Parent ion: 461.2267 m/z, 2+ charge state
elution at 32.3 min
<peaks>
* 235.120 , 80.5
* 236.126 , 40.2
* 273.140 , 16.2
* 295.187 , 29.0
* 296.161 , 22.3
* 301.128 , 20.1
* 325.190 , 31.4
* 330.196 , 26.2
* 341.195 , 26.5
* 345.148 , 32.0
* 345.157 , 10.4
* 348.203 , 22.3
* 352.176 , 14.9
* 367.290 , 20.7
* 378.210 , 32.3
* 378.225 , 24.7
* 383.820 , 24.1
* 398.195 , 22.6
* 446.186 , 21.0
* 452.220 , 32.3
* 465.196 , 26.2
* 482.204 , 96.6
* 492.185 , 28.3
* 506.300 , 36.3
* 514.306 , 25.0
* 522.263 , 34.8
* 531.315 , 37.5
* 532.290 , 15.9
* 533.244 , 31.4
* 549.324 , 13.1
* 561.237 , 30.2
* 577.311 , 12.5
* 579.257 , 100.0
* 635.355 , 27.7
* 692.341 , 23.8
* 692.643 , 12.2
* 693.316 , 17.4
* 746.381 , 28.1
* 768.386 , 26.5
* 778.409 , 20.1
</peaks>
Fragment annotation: b3-H2O at 325.190; y2 at 345.148; internal IPH at 348.203; prec-H2O 2+ at 452.220; y3 at 482.204; b5 at 577.311; y4 at 579.257; y5 at 692.341
Leading candidate: QTIPHYY
Posterior probability: 95%
Runners-up: -
Elemental formula: C44H60N10O12 | Calculated mass: 920.4392 Da | Precursor mass error: -0.4 ppm | Explained intensity: 29% | Bonds covered: 4 of 6 | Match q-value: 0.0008 | Protein: Dihydrolipoyllysine-residue acetyltransferase component of pyruvate dehydrogenase complex, mitochondrial (DLAT, P10515) | Position in protein: 441-447 | Measured neutral mass: 920.439 Da | Residues whose order the peaks leave open: Q1-T2

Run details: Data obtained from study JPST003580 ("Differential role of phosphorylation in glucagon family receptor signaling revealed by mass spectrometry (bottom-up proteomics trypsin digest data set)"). Biological source: Homo sapiens. The study asks which C-terminal tail residues of glucagon-family class B1 GPCRs (GCGR, GIPR, GLP-1R) become phosphorylated after agonist stimulation. In this bottom-up dataset, HEK293-derived cells transiently expressing FLAG-tagged GCGR or GIPR were stimulated for 10 min with 1 µM native peptide agonist or DMSO vehicle. In a further GCGR experiment, cells were treated with a biotinylated agonist or antagonist and the receptor was enriched on streptavidin. Receptors were immunoprecipitated or enriched and digested with trypsin for phosphopeptide quantification. The protease here was trypsin.